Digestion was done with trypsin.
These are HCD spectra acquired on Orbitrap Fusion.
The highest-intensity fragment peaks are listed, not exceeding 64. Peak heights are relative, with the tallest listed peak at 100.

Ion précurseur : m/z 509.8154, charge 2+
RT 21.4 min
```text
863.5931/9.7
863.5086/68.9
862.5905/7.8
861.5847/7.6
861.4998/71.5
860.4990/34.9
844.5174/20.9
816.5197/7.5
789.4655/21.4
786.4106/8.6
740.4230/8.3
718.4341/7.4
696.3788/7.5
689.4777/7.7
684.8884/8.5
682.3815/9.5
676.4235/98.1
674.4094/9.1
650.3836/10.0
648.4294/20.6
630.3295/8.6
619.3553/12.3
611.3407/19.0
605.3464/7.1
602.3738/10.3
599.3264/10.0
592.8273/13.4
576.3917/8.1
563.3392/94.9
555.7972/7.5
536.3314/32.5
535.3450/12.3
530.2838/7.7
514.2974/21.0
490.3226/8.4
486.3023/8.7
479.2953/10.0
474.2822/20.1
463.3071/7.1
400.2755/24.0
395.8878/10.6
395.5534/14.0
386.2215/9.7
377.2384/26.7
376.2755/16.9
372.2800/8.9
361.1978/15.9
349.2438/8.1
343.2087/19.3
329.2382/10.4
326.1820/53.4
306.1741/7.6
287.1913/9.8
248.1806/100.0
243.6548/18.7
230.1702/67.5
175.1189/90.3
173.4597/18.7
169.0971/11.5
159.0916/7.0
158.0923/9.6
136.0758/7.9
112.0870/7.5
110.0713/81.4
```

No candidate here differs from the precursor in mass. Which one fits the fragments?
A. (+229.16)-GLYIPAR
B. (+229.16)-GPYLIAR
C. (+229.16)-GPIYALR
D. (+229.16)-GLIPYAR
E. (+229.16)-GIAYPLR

(+229.16)-GLYIPAR (A). Ion types: b and y; matched: 8 for A, 3 for B, 3 for C, 5 for D and 5 for E.

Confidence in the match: 95%
Ions assigned: y1 = 175.1189, y3 = 343.2087, y5 = 619.3553, b1 = 287.1913, b2 = 400.2755, b3 = 563.3392, b4 = 676.4235, b6 = 844.5174, y1-NH3 = 158.0923, y3-NH3 = 326.1820, a2 = 372.2800, a3 = 535.3450, a4 = 648.4294, a6 = 816.5197, imm. R-NH3 = 112.0870, imm. Y = 136.0758, tag ion = 230.1702